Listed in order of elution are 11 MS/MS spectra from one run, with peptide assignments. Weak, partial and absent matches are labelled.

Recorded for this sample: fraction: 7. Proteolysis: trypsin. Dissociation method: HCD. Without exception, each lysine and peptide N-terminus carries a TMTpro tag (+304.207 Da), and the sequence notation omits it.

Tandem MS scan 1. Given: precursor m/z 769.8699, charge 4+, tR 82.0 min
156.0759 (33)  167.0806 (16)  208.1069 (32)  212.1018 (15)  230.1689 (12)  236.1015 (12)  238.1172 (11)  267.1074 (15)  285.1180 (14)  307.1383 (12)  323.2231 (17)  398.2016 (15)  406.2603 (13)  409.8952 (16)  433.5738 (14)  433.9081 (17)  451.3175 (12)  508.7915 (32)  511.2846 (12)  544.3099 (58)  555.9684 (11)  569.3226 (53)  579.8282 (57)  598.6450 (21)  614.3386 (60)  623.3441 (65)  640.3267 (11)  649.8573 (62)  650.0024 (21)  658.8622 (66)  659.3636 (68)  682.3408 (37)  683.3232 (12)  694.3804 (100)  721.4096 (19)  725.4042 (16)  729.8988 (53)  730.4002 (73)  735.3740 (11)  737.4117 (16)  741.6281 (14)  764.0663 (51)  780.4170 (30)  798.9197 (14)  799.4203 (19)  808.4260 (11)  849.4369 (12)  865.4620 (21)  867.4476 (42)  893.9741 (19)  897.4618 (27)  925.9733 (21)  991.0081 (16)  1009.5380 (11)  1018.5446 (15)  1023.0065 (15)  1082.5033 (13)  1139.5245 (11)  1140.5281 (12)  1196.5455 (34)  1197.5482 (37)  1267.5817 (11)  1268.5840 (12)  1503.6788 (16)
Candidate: RPAASSAAAASAAASS[Phospho]PAGGGGEAQELLEH
Confidence: 0.85
Could also be: RPAASSAAAASAAAS[Phospho]SPAGGGGEAQELLEH (0.10)
The peaks do not settle the modification site.
Chemical formula: C118[13C]7H204N37[15N]2O49P | Order not shown by the fragments: R1-A8, S15-P17, G21-Q25
Peaks accounted for under the best match:
156.0759,y1+
267.1074,y2-H2O+
285.1180,y2+
398.2016,y3+
508.7915,b8++
511.2846,y4+
544.3099,b9++
579.8282,b10++
614.3386,b11-H2O++
623.3441,b11++
640.3267,y5+
649.8573,b12-H2O++
658.8622,b12++
659.3636,b12++ M+1
694.3804,b13++
729.8988,b14++
730.4002,b14++ M+1
1082.5033,y10+
1139.5245,y11+
1140.5281,y11+ M+1
1196.5455,y12+
1197.5482,y12+ M+1
1267.5817,y13+
1268.5840,y13+ M+1

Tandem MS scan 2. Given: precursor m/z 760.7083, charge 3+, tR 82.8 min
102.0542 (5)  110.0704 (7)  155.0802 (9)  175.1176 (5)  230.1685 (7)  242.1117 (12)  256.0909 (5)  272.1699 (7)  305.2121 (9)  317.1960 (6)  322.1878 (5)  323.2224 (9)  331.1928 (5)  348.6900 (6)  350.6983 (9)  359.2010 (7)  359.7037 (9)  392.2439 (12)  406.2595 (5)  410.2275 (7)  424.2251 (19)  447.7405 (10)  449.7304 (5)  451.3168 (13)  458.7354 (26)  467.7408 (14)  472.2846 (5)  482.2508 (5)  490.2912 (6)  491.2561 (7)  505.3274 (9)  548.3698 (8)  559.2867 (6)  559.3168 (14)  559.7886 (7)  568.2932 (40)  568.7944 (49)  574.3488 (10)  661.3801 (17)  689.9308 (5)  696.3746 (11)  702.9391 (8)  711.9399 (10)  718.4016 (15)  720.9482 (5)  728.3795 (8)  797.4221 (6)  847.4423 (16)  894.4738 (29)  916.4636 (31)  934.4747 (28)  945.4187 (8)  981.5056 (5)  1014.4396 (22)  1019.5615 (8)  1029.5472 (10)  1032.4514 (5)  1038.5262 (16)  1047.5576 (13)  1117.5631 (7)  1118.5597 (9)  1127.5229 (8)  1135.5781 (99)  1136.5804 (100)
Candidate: SLS[Phospho]SGESLPGSPTHSLSPR
Confidence: 0.65
Could also be: SLSS[Phospho]GESLPGSPTHSLSPR (0.30)
The peaks do not settle the modification site.
Peaks accounted for under the best match:
102.0542,imm E
110.0704,imm H
155.0802,PG internal
175.1176,y1+
242.1117,PGS internal
272.1699,y2+
305.2121,cleaved tag
348.6900,y6++
359.2010,y3+
392.2439,b1+
447.7405,y8++
472.2846,y4+
482.2508,y9-H2O++
491.2561,y9++
505.3274,b2+
559.2867,y11-H2O++
559.3168,y5+
559.7886,y11-H2O++ M+1
568.2932,y11++
568.7944,y11++ M+1
574.3488,b3-H3PO4+
661.3801,b4-H3PO4+
696.3746,y6+
718.4016,b5-H3PO4+
797.4221,y7+
847.4423,b6-H3PO4+
894.4738,y8+
934.4747,b7-H3PO4+
945.4187,b6+
981.5056,y9+
1014.4396,b7-H2O+
1032.4514,b7+
1038.5262,y10+
1047.5576,b8-H3PO4+
1117.5631,y11-H2O+
1118.5597,y11-NH3+
1127.5229,b8-H2O+
1135.5781,y11+
1136.5804,y11+ M+1

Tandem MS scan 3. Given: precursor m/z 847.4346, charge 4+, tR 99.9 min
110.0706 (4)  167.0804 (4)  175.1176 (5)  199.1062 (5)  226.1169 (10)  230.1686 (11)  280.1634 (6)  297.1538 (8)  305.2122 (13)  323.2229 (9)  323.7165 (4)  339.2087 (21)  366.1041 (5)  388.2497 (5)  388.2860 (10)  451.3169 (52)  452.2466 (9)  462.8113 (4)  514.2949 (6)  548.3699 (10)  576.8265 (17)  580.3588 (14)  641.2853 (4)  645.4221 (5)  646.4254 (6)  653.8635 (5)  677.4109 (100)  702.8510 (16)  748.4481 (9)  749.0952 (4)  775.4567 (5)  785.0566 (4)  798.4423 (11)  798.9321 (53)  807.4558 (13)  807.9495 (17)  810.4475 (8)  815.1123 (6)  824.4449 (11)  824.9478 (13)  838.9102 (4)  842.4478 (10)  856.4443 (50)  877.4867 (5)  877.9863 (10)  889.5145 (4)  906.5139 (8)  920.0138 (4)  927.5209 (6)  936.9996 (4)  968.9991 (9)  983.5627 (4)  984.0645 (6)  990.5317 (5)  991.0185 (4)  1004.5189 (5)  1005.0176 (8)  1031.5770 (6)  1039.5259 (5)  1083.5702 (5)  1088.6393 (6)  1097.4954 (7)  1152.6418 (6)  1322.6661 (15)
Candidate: M[Oxidation]PALRPPS[Phospho]PGPPLPQASQEEGTAPEK
Confidence: 0.85
Could also be: none found
Chemical formula: C133[13C]14H239N34[15N]4O48PS | Order not shown by the fragments: P2-R5, P6-G10, P11-L13, P14-Q15, S17-E20, G21-T22
Peaks accounted for:
226.1169,PQ internal
297.1538,PQA internal
305.2122,cleaved tag
339.2087,y3++
451.3169,y1+
452.2466,b1+
576.8265,b8-H3PO4++
580.3588,y2+
641.2853,PQASQE internal
653.8635,b10-H3PO4++
677.4109,y3+
702.8510,b10++
748.4481,y4+
807.4558,b13-H3PO4++
856.4443,b13++
889.5145,b5+
906.5139,y6+
920.0138,b15-H3PO4++
968.9991,b15++
1004.5189,b16++
1005.0176,b16++ M+1
1039.5259,b17-NH3++
1152.6418,b8-H3PO4+

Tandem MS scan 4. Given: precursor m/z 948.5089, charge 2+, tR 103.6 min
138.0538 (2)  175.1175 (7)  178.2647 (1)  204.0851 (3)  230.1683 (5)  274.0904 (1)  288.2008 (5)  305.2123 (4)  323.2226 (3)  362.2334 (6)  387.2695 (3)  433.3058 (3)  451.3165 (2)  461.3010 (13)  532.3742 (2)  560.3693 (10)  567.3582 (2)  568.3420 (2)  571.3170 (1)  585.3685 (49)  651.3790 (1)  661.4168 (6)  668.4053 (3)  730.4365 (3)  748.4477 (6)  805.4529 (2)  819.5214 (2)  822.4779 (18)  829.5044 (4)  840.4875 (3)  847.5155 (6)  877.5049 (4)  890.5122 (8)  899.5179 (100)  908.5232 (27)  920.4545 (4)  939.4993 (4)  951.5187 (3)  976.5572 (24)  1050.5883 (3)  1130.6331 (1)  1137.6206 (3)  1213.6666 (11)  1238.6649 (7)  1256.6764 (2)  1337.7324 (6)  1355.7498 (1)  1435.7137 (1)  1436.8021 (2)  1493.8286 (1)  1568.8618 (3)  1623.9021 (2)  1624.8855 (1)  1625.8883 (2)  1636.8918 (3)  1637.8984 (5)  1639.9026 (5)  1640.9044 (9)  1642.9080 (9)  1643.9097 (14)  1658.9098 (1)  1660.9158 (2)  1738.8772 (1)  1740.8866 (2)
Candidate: GVVTSVEPGT[Phospho]PTVLR
Confidence: 0.99
Could also be: none found
Chemical formula: C74[13C]7H140N19[15N]2O28P | Order not shown by the fragments: P8-G9, P11-T12
Peaks accounted for:
175.1175,y1+
288.2008,y2+
305.2123,cleaved tag
362.2334,b1+
387.2695,y3+
433.3058,a2+
461.3010,b2+
532.3742,a3+
560.3693,b3+
567.3582,y5-H2O+
568.3420,y5-NH3+
585.3685,y5+
661.4168,b4+
668.4053,y6-H3PO4+
730.4365,b5-H2O+
748.4477,b5+
819.5214,a6+
822.4779,y8-H3PO4+
829.5044,b6-H2O+
847.5155,b6+
899.5179,prec-H3PO4++
920.4545,y8+
939.4993,prec-H2O++
951.5187,y9-H3PO4+
976.5572,b7+
1050.5883,y10-H3PO4+
1130.6331,b9+
1137.6206,y11-H3PO4+
1213.6666,b10-H3PO4+
1238.6649,y12-H3PO4+
1337.7324,y13-H3PO4+
1435.7137,y13+
1436.8021,y14-H3PO4+

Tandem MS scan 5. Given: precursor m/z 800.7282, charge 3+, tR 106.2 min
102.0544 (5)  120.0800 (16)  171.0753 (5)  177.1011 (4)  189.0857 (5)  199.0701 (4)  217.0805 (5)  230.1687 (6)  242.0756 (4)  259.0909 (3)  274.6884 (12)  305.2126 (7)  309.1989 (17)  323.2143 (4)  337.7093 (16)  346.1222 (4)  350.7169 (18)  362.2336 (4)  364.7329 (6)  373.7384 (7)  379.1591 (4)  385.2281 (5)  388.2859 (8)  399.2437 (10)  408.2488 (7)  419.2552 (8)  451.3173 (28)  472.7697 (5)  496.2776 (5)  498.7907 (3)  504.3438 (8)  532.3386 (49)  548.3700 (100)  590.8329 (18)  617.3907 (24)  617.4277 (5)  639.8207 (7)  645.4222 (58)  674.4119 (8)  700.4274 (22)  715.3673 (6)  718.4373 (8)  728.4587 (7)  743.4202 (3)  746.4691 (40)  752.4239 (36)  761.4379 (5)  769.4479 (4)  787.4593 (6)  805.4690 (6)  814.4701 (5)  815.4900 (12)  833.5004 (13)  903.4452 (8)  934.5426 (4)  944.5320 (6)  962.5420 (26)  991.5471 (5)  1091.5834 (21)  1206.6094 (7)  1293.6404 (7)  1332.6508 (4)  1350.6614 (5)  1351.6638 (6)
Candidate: GGLLTSEEDSGFSTS[Phospho]PK
Confidence: 0.99
Could also be: none found
Chemical formula: C88[13C]14H165N20[15N]4O39P | Order not shown by the fragments: S13-T14
Peaks accounted for:
102.0544,imm E
120.0800,imm F
171.0753,TS-H2O internal
189.0857,TS internal
199.0701,SE-H2O internal
217.0805,SE internal
259.0909,EE internal
274.6884,y2++
305.2126,cleaved tag
309.1989,y3-H3PO4++
346.1222,SEE internal
362.2336,b1+
379.1591,SGFS internal
419.2552,b2+
451.3173,y1+
504.3438,a3+
532.3386,b3+
548.3700,y2+
617.3907,y3-H3PO4+
617.4277,a4+
645.4222,b4+
715.3673,y3+
718.4373,y4-H3PO4+
728.4587,b5-H2O+
746.4691,b5+
805.4690,y5-H3PO4+
815.4900,b6-H2O+
833.5004,b6+
903.4452,y5+
934.5426,a7+
944.5320,b7-H2O+
962.5420,b7+
1091.5834,b8+
1206.6094,b9+
1293.6404,b10+
1332.6508,b11-H2O+
1350.6614,b11+
1351.6638,b11+ M+1

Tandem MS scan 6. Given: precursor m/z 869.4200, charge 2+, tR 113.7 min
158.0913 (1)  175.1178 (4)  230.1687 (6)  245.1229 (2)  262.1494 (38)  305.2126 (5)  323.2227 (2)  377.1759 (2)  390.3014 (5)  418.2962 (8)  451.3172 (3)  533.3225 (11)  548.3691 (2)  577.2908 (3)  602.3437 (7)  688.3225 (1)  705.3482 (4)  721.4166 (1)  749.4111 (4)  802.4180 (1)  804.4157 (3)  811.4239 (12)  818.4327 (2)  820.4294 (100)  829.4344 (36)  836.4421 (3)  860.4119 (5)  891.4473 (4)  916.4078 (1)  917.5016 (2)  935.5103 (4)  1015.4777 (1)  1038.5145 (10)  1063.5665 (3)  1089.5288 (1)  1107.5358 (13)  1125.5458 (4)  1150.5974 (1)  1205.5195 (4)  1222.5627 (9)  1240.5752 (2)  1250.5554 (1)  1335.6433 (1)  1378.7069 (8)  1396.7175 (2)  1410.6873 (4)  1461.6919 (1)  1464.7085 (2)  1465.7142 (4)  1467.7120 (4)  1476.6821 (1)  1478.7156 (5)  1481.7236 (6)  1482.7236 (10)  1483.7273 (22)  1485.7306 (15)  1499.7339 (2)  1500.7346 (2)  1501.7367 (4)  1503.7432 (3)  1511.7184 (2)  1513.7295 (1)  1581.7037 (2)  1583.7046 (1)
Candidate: IDS[Phospho]FSVQSLDSR
Confidence: 0.99
Could also be: none found
Chemical formula: C65[13C]7H118N17[15N]2O28P | Order not shown by the fragments: S8-L9
Peaks accounted for:
158.0913,y1-NH3+
175.1178,y1+
245.1229,y2-NH3+
262.1494,y2+
305.2126,cleaved tag
377.1759,y3+
390.3014,a1+
418.2962,b1+
533.3225,b2+
577.2908,y5+
602.3437,b3-H3PO4+
688.3225,y6-NH3+
705.3482,y6+
749.4111,b4-H3PO4+
804.4157,y7+
820.4294,prec-H3PO4++
836.4421,b5-H3PO4+
860.4119,prec-H2O++
891.4473,y8+
916.4078,b5-H2O+
935.5103,b6-H3PO4+
1015.4777,b6-H2O+
1038.5145,y9+
1063.5665,b7-H3PO4+
1107.5358,y10-H3PO4+
1150.5974,b8-H3PO4+
1205.5195,y10+
1222.5627,y11-H3PO4+
1378.7069,b10-H3PO4+
1476.6821,b10+

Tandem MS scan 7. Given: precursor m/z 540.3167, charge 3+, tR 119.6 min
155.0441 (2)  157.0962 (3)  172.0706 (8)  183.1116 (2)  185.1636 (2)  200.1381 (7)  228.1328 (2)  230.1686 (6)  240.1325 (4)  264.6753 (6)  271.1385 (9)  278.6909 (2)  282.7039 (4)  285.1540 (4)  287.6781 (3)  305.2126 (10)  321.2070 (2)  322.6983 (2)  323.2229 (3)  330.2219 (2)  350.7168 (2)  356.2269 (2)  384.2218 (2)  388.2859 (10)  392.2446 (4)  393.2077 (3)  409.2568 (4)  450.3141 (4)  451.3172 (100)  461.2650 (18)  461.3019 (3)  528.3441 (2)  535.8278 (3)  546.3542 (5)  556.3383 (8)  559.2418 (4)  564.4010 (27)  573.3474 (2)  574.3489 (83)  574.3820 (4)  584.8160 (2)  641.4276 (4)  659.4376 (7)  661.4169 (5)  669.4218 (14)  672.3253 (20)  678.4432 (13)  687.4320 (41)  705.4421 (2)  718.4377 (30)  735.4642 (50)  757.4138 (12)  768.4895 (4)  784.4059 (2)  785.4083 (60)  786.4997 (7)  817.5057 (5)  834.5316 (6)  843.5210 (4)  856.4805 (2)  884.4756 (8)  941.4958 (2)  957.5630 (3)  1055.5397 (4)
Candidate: SS[Phospho]LLVGNLK
Confidence: 0.98
Could also be: none found
Chemical formula: C57[13C]14H126N13[15N]4O22P | Order not shown by the fragments: none
Peaks accounted for:
157.0962,VG internal
172.0706,GN internal
200.1381,NL-CO internal
228.1328,NL internal
271.1385,VGN internal
282.7039,y2++
285.1540,GNL internal
305.2126,cleaved tag
384.2218,LVGN internal
392.2446,b1+
409.2568,y5-NH3++
451.3172,y1+
461.2650,b2-H3PO4+
559.2418,b2+
564.4010,y2+
574.3489,b3-H3PO4+
661.4169,y3-NH3+
672.3253,b3+
678.4432,y3+
687.4320,b4-H3PO4+
718.4377,y4-NH3+
735.4642,y4+
757.4138,a4+
785.4083,b4+
786.4997,b5-H3PO4+
817.5057,y5-NH3+
834.5316,y5+
843.5210,b6-H3PO4+
856.4805,a5+
884.4756,b5+
941.4958,b6+
957.5630,b7-H3PO4+
1055.5397,b7+

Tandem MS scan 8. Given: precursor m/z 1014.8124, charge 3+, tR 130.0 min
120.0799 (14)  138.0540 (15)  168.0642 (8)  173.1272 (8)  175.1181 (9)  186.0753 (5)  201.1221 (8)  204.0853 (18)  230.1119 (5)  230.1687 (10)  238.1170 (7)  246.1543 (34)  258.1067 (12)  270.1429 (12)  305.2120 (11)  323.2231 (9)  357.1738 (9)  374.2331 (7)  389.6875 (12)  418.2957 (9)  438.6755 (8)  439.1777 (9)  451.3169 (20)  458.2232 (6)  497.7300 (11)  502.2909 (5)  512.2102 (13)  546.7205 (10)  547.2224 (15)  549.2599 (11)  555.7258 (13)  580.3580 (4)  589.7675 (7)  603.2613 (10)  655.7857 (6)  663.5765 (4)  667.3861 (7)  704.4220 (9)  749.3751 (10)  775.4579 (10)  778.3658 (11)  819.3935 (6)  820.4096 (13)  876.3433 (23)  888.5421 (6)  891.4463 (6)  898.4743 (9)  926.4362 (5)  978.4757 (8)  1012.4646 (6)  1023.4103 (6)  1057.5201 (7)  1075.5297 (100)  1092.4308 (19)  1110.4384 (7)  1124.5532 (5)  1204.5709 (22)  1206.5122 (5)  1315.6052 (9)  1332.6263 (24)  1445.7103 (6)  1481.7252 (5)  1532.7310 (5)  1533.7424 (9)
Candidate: S[Phospho]QM[Oxidation]EFSISSLSIQEPSAATVTSDAR
Confidence: 0.98
Could also be: none found
Chemical formula: C118[13C]7H206N31[15N]2O50PS | Order not shown by the fragments: S1-E4, I7-L10, T19-V20, T21-D23
Peaks accounted for:
120.0799,imm F
173.1272,SI-CO internal
175.1181,y1+
201.1221,SI internal
230.1119,SAA internal
246.1543,y2+
258.1067,QE internal
305.2120,cleaved tag
458.2232,SIQE internal
502.2909,b2-H3PO4+
549.2599,y5+
749.3751,y7+
778.3658,b4-H3PO4+
820.4096,y8+
876.3433,b4+
891.4463,y9+
978.4757,y10+
1012.4646,b6-H3PO4+
1023.4103,b5+
1057.5201,y11-H2O+
1075.5297,y11+
1092.4308,b6-H2O+
1110.4384,b6+
1204.5709,y12+
1315.6052,y13-NH3+
1332.6263,y13+
1445.7103,y14+
1532.7310,y15+

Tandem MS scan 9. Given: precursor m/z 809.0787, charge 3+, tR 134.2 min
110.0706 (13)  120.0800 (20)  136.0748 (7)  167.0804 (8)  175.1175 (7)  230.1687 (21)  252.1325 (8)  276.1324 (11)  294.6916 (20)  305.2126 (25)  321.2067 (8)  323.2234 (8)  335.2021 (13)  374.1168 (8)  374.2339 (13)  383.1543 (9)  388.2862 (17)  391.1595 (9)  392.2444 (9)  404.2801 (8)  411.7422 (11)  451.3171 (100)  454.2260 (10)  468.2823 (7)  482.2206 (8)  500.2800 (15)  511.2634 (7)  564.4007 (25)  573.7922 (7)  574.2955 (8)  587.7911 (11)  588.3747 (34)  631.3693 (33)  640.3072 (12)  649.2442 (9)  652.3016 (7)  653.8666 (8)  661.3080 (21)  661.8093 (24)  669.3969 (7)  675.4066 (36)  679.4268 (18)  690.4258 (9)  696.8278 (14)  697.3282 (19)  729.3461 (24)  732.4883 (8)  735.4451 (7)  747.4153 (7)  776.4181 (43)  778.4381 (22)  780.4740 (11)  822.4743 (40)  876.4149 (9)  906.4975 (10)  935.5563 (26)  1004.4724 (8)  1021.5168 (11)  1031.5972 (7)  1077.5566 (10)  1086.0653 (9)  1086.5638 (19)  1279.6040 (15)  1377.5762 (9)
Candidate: S[Phospho]TGVFQDEELLFSHK
Confidence: 0.55
Could also be: ST[Phospho]GVFQDEELLFSHK (0.40)
The peaks do not settle the modification site.
Peaks accounted for under the best match:
110.0706,imm H
120.0800,imm F
276.1324,FQ internal
294.6916,y2++
305.2126,cleaved tag
374.1168,DEE internal
391.1595,FQD internal
411.7422,y4++
451.3171,y1+
468.2823,y5++
588.3747,y2+
631.3693,b4-H3PO4+
653.8666,y8++
675.4066,y3+
729.3461,b4+
776.4181,prec-H3PO4+++
778.4381,b5-H3PO4+
822.4743,y4+
876.4149,b5+
906.4975,b6-H3PO4+
935.5563,y5+
1004.4724,b6+
1021.5168,b7-H3PO4+
1279.6040,b9-H3PO4+
1377.5762,b9+

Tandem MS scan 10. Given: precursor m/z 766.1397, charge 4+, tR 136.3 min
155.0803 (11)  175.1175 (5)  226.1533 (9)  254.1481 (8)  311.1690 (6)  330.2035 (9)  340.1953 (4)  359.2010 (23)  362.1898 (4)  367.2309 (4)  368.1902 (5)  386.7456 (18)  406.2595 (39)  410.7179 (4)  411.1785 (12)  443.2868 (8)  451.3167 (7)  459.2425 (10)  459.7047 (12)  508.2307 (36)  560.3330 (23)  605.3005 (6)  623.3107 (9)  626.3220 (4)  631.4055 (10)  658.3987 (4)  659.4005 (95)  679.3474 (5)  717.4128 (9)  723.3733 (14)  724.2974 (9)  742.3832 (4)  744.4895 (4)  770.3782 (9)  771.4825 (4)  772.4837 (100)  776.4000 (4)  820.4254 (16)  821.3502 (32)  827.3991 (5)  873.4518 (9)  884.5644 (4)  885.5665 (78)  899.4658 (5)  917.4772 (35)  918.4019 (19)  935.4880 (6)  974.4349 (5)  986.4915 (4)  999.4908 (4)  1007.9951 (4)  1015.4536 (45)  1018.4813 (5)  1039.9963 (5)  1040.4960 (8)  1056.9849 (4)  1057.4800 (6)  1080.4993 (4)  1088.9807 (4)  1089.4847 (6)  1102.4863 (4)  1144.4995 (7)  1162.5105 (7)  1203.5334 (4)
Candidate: TPGVLLPGVGGPSAFGM[Oxidation]TSPPPPTS[Phospho]PSR
Confidence: 0.80
Could also be: TPGVLLPGVGGPSAFGM[Oxidation]TSPPPPT[Phospho]SPSR (0.05)
The peaks do not settle the modification site.
Peaks accounted for under the best match:
155.0803,PG internal
175.1175,y1+
254.1481,PGV internal
311.1690,PGVG internal
359.2010,y3+
362.1898,y7-H3PO4++
367.2309,PGVL internal
368.1902,PGVGG internal
406.2595,b1+
410.7179,y8-H3PO4++
411.1785,y7++
459.2425,y9-H3PO4++
459.7047,y8++
508.2307,y9++
560.3330,b3+
626.3220,y6-H3PO4+
631.4055,a4+
659.4005,b4+
723.3733,y7-H3PO4+
724.2974,y6+
744.4895,a5+
772.4837,b5+
820.4254,y8-H3PO4+
821.3502,y7+
885.5665,b6+
917.4772,y9-H3PO4+
918.4019,y8+
1015.4536,y9+
1039.9963,y22-H3PO4++
1040.4960,y22-H3PO4++ M+1
1056.9849,y22-CH4SO++
1057.4800,y22-CH4SO++ M+1
1088.9807,y22++
1089.4847,y22++ M+1
1102.4863,y10+
1203.5334,y11+

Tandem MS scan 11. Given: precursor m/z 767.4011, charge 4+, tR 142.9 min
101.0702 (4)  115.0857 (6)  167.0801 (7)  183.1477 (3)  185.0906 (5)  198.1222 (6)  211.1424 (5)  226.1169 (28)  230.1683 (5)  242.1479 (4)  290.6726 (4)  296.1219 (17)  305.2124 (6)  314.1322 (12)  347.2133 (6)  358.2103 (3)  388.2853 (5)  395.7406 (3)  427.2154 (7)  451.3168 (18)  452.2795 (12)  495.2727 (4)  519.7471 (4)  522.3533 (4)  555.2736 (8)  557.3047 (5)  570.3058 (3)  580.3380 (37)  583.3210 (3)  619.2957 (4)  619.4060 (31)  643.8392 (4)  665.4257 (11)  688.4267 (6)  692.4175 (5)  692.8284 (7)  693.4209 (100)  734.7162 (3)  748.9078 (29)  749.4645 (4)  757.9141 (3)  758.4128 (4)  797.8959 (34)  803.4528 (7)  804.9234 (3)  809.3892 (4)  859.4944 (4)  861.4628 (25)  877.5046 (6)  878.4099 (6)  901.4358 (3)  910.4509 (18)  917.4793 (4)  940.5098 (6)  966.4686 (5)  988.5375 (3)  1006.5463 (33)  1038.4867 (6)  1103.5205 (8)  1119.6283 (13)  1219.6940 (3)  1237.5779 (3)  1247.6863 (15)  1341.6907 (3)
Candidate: FQLPSELQPQPLFAQHDS[Phospho]PAK
Confidence: 0.99
Could also be: none found
Chemical formula: C125[13C]14H215N30[15N]4O41P | Order not shown by the fragments: P4-S5, P9-Q10, P11-L12, A14-Q15, D17-S18
Peaks accounted for:
101.0702,imm Q
167.0801,PS-H2O internal
183.1477,LP-CO internal
185.0906,PS internal
198.1222,QP-CO internal
211.1424,LP internal
226.1169,QP internal
242.1479,QL internal
296.1219,PSE-H2O internal
305.2124,cleaved tag
314.1322,PSE internal
358.2103,PLF internal
427.2154,LPSE internal
451.3168,y1+
452.2795,b1+
519.7471,y6++
522.3533,y2+
555.2736,PSELQ internal
557.3047,PLFAQ internal
570.3058,y8-H3PO4++
580.3380,b2+
583.3210,PQPLF internal
619.2957,y8++
619.4060,y3+
643.8392,y9-H3PO4++
665.4257,a3+
688.4267,y4-H3PO4+
692.8284,y9++
693.4209,b3+
748.9078,y11-H3PO4++
797.8959,y11++
803.4528,y5-H3PO4+
859.4944,b5-H2O+
861.4628,y13-H3PO4++
877.5046,b5+
901.4358,y5+
910.4509,y13++
940.5098,y6-H3PO4+
988.5375,b6-H2O+
1006.5463,b6+
1038.4867,y6+
1119.6283,b7+
1219.6940,a8+
1237.5779,y8+
1247.6863,b8+